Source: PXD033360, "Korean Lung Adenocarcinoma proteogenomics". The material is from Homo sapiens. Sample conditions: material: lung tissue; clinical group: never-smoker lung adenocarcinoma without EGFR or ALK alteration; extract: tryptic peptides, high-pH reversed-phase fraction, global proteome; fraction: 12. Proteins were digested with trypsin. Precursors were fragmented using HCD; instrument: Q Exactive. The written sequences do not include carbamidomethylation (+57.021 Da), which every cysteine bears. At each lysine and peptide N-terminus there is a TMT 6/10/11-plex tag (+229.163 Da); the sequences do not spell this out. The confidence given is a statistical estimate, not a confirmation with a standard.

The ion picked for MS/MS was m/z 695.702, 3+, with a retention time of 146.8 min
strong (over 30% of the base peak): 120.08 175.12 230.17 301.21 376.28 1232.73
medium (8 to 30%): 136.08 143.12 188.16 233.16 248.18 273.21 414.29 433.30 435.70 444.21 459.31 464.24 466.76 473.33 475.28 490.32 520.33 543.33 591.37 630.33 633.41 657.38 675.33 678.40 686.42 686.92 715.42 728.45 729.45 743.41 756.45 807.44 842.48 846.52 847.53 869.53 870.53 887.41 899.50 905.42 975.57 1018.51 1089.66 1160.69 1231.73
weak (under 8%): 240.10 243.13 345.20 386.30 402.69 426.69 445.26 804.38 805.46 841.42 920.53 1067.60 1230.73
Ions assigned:
376.28  y1+ +K
490.32  y2+ +N
591.37  y3+ +T
678.40  y4+ +S
807.44  y5+ +E
920.53  y6+ +L
1067.60  y7+ +F
464.24  b2+ +M(+15.99)S
675.33  b4+ +PN
804.38  b5+ +E
905.42  b6+ +T
1018.51  b7+ +L
841.42  b6-CH4SO+
887.41  b6-H2O+
120.08  F immonium
230.17  cleaved tag
Putative peptide: M(+15.99)SPNETLFLESTNK
Assignment confidence: 99%
Also possible: nothing close
Mods: oxidation on M1; Explained intensity: 33%; Bond coverage: 11 of 13; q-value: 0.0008; Observed mass: 2084.084 Da; Stretches of unproven order: M1-S2, P3-N4
Another precursor seems to contribute: ALENVLSGK, 2+, precursor 694.93. Ions: b2+ 414.29, y2+ 433.30, y3+ 520.33, b3+ 543.33, y4+ 633.41, b4+ 657.38, b5+ 756.45, y6+ 846.52, b6+ 869.53, y7+ 975.57